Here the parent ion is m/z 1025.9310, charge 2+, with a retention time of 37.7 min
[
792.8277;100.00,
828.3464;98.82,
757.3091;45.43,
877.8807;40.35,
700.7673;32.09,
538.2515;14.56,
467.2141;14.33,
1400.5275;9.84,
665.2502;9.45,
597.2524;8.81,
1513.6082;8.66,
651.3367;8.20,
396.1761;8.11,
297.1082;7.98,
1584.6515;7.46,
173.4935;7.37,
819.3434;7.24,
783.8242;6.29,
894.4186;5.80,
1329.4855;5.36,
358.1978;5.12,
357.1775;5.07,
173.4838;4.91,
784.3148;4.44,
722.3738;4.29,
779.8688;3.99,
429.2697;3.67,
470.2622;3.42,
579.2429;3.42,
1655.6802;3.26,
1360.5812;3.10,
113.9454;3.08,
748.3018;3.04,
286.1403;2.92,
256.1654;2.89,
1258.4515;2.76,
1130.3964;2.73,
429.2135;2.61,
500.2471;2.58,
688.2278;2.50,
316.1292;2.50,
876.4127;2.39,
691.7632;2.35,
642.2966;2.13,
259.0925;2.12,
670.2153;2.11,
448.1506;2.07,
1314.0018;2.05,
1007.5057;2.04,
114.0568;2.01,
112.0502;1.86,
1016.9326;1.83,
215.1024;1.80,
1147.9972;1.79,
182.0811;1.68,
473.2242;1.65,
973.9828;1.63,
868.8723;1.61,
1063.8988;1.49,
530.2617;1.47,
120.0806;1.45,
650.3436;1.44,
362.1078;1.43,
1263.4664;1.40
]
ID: EPAC(cam)DDPDTEQAALAAVDY
Confidence in the match: 0.98
Modified residues: carbamidomethylation on C4 | Elemental formula: C85H127N21O36S | Monoisotopic mass: 2049.8473 Da | Explained intensity: 19% | Source protein: Alpha-2-HS-glycoprotein (AHSG, P12763) | Location: 29-47 | Observed mass: 2049.847 Da | Specificity: one end was not made by the enzyme
Marked peaks:
y1 182.0811
y2 297.1082
y3 396.1761
y4 467.2141
y5 538.2515
y6 651.3367
b6-H2O 670.2153
b6 688.2278
y7 722.3738
prec-H2O++ 1016.9326
b10 1130.3964
b11 1258.4515
b12 1329.4855
b13 1400.5275
b14 1513.6082
b15 1584.6515
b16 1655.6802

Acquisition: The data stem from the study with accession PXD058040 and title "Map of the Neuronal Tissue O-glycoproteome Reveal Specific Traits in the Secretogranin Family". Derived from Homo sapiens. Digestion enzyme: trypsin. Tandem mass spectra were obtained on Orbitrap Fusion by means of HCD fragmentation.